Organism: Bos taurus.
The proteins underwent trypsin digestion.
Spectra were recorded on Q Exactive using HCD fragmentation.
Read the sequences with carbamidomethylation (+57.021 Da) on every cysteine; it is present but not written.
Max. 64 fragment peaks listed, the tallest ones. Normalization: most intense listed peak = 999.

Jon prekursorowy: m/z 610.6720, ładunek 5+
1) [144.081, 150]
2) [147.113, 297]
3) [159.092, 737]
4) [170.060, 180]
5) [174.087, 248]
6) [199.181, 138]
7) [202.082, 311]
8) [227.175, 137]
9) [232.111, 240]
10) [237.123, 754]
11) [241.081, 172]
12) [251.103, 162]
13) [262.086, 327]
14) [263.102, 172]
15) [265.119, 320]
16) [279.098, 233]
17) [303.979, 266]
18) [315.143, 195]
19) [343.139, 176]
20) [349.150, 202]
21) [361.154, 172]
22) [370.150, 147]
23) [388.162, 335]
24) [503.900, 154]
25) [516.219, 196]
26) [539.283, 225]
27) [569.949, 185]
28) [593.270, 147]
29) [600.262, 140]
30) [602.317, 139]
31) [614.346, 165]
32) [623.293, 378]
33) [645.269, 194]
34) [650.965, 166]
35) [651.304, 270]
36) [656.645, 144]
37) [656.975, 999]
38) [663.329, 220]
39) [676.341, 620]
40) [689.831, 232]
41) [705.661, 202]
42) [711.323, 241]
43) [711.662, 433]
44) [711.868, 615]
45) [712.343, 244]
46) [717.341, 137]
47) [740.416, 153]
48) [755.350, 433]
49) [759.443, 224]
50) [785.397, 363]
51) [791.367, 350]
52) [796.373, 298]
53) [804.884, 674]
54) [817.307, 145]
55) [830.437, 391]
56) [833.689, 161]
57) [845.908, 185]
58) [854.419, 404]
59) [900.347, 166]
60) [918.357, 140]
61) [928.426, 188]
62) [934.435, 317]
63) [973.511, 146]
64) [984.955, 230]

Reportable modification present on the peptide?
Yes - deamidation on N20.

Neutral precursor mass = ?
3048.324 Da, found by subtracting 1.00728 from the m/z and multiplying the difference by 5.

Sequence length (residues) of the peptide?
25 residues in total.

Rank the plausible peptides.
NSWQEGDTYTCVVMHEALHN(deam)HYTQK
Conf.: 0.98

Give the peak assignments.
{"656.975": "y16+++", "237.123": "internal TY-CO", "159.092": "imm(W)", "804.884": "y13++", "676.341": "y5", "755.350": "y12++", "711.662": "y17+++ isotope", "854.419": "y14++", "623.293": "y15+++", "791.367": "y6", "388.162": "b3", "262.086": "internal TC", "265.119": "internal TY", "934.435": "y15++", "202.082": "b2", "796.373": "y13-NH3++", "147.113": "y1", "174.087": "a2", "711.323": "y17+++", "689.831": "y11++", "984.955": "y16++", "539.283": "y4", "516.219": "b4", "315.143": "internal WQ", "645.269": "b5", "928.426": "y7", "845.908": "y14-NH3++", "569.949": "y14+++", "361.154": "internal TCV", "900.347": "b8-H2O", "503.900": "y12+++", "370.150": "b3-H2O", "817.307": "b7", "918.357": "b8"}

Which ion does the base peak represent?
m/z 656.975 is identified as y16+++, representing the last 16 residues (TCVVMHEALHNHYTQK), charge 3+.

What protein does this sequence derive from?
Ig-like domain-containing protein (A0A3Q1M3L6), residues 323 to 347 (not unique: other genes encoding it, 2).